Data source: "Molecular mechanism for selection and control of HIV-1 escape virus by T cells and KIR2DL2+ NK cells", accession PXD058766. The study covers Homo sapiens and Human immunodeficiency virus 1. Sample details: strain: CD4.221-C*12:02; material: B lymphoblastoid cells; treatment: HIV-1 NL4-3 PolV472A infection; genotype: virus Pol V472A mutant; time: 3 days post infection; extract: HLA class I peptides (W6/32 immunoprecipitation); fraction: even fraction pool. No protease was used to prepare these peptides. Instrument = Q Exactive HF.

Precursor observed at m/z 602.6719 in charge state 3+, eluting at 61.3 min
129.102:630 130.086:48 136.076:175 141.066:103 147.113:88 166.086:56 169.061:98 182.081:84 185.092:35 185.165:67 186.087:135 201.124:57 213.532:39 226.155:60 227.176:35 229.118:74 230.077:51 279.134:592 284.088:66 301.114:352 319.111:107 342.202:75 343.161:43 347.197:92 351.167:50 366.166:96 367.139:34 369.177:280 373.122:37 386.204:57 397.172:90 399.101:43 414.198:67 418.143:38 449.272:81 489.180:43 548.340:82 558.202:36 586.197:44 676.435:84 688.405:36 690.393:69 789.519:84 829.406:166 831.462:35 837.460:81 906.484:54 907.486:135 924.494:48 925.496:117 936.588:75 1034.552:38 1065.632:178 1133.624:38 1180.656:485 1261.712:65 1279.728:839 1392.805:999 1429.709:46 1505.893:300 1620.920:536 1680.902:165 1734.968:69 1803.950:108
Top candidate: ANDLLVDEFLKVSSKK [99%]
Precursor error: +0.2 ppm; Explained intensity: 64%; Bonds covered: 13 of 15; Precursor neutral mass: 1804.994 Da; Order not shown by the fragments: S13-K15
Marked peaks:
129.102 630 y1-H2O
130.086 48 y1-NH3
136.076 175 n/a
141.066 103 n/a
147.113 88 y1
166.086 56 n/a
169.061 98 b2-NH3
182.081 84 n/a
185.092 35 n/a
185.165 67 n/a
186.087 135 b2
201.124 57 int(DL-CO)
213.532 39 n/a
226.155 60 n/a
227.176 35 int(LL)
229.118 74 int(DL)
230.077 51 int(ND)
279.134 592 n/a
284.088 66 b3-NH3
301.114 352 b3
319.111 107 n/a
342.202 75 int(DLL)
343.161 43 int(NDL)
347.197 92 n/a
351.167 50 n/a
366.166 96 n/a
367.139 34 n/a
369.177 280 n/a
373.122 37 n/a
386.204 57 a4
397.172 90 b4-NH3
399.101 43 n/a
414.198 67 b4
418.143 38 n/a
449.272 81 y4
489.180 43 n/a
548.340 82 y5
558.202 36 n/a
586.197 44 n/a
676.435 84 y6
688.405 36 n/a
690.393 69 n/a
789.519 84 y7
829.406 166 n/a
831.462 35 n/a
837.460 81 n/a
906.484 54 n/a
907.486 135 n/a
924.494 48 n/a
925.496 117 n/a
936.588 75 y8
1034.552 38 n/a
1065.632 178 y9
1133.624 38 n/a
1180.656 485 y10
1261.712 65 y11-H2O
1279.728 839 y11
1392.805 999 y12
1429.709 46 n/a
1505.893 300 y13
1620.920 536 y14
1680.902 165 n/a
1734.968 69 y15
1803.950 108 n/a